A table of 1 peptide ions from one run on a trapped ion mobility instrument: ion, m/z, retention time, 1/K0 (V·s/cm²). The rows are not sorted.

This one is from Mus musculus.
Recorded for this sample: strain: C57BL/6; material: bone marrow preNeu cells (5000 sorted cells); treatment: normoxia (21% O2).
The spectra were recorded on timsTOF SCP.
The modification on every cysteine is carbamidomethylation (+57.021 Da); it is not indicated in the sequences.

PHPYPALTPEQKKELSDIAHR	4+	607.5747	17.4	0.909